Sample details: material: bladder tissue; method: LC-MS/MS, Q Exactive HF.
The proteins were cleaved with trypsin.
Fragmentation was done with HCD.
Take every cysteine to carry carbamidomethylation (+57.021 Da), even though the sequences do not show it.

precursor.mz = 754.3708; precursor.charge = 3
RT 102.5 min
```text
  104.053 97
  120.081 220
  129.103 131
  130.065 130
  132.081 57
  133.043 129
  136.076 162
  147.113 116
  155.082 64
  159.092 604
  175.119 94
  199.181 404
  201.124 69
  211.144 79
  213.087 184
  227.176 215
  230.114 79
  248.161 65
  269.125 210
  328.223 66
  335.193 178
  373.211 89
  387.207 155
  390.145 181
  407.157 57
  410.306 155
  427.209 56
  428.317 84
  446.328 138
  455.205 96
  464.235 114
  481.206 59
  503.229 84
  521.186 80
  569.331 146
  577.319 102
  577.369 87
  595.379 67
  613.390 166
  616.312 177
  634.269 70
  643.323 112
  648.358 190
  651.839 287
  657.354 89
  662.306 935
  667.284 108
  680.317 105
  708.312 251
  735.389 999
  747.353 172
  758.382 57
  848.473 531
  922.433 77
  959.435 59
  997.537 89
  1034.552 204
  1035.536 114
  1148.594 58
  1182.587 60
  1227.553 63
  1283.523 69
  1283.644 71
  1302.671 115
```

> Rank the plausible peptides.
LLCTQMPDPGNWLSALESTK (0.99)

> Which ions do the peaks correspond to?
147.113 y1; 248.161 y2; 335.193 y3; 464.235 y4; 577.319 y5; 648.358 y6; 735.389 y7; 848.473 y8; 1034.552 y9; 1148.594 y10; 1302.671 y12; 651.839 y12++; 227.176 b2; 387.207 b3; 616.312 b5; 747.353 b6; 959.435 b8; 1227.553 b11; 129.103 y1-H2O; 159.092 y3-H2O++; 643.323 y12-NH3++; 199.181 a2; 155.082 internal-PG; 201.124 internal-LS; 213.087 internal-PD; 230.114 internal-TQ; 269.125 internal-PGN; 390.145 internal-CTQ; 455.205 internal-PGNW; 481.206 internal-PDPGN; 503.229 internal-LCTQ; 521.186 internal-CTQM; 667.284 internal-PDPGNW; 104.053 imm. M; 133.043 imm. C(cam)

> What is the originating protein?
Phosphatidylinositol-3,5-bisphosphate 3-phosphatase MTMR3 (MTMR3, Q13615), residues 364 to 383.